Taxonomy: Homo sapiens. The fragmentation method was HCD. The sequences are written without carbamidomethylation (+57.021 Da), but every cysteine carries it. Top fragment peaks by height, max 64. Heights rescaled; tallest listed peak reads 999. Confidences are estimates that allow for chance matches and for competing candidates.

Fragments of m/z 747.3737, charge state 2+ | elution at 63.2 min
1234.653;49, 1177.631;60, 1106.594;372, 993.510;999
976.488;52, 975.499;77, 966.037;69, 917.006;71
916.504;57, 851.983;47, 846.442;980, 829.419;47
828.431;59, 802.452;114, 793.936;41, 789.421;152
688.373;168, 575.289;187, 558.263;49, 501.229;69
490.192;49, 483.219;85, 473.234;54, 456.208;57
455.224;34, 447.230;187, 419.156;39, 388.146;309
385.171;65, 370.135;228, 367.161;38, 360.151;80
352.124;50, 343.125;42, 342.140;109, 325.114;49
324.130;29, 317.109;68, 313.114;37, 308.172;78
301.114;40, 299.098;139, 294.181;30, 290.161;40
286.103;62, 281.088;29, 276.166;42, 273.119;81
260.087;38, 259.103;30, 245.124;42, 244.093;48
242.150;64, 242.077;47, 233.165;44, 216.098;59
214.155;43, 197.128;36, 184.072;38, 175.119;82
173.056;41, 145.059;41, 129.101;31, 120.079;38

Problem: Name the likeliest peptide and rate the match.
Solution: DGSGALFGTLQGNTR
Match confidence: 99%

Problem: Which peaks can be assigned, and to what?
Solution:
| m/z | ion |
|---|---|
| 120.079 | immonium F |
| 145.059 | a2 |
| 173.056 | b2 |
| 175.119 | y1 |
| 214.155 | int. LQ-28 |
| 216.098 | int. NT |
| 242.077 | b3-18 |
| 242.150 | int. LQ |
| 260.087 | b3 |
| 273.119 | int. GNT |
| 276.166 | y2 |
| 299.098 | b4-18 |
| 317.109 | b4 |
| 360.151 | a5 |
| 370.135 | b5-18 |
| 388.146 | b5 |
| 447.230 | y4 |
| 473.234 | a6 |
| 483.219 | b6-18 |
| 501.229 | b6 |
| 558.263 | y5-17 |
| 575.289 | y5 |
| 688.373 | y6 |
| 789.421 | y7 |
| 828.431 | y8-18 |
| 829.419 | y8-17 |
| 846.442 | y8 |
| 975.499 | y9-18 |
| 976.488 | y9-17 |
| 993.510 | y9 |
| 1106.594 | y10 |
| 1177.631 | y11 |
| 1234.653 | y12 |

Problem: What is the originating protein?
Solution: Eukaryotic peptide chain release factor subunit 1 (ETF1, P62495), residues 152 to 166.

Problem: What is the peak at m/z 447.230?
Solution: That peak, m/z 447.230, is y4: the last 4 residues (GNTR), charge 1+.

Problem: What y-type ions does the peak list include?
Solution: y1, y2, y4, y5, y6, y7, y8, y9, y10, y11 and y12.

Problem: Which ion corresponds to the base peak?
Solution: The ion at m/z 993.510 is y9, corresponding to the last 9 residues (FGTLQGNTR), charge 1+.